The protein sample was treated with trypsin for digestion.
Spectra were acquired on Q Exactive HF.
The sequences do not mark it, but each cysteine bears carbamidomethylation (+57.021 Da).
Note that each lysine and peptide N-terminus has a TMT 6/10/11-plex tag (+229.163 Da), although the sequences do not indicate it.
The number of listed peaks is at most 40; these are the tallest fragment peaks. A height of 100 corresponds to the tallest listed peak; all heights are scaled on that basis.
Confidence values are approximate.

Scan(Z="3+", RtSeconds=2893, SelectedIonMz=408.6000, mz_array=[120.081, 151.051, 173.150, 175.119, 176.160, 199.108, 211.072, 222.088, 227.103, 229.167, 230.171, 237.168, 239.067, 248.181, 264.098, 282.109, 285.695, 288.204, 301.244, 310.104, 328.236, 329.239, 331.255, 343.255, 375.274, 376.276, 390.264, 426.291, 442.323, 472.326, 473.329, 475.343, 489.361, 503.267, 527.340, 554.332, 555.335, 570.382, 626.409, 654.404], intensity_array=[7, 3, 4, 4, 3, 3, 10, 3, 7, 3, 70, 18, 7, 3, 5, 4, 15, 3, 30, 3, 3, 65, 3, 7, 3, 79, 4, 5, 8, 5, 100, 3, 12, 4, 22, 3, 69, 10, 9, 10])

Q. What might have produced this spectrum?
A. VPEVPPK [almost certain, 99%]

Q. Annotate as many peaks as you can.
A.
  199.108 int(PE-CO)
  227.103 int(PE)
  230.171 intact tag
  237.168 y2 2+
  285.695 y3 2+
  301.244 a1
  329.239 b1
  376.276 y1
  426.291 b2
  473.329 y2
  527.340 a3
  555.335 b3
  570.382 y3
  626.409 a4
  654.404 b4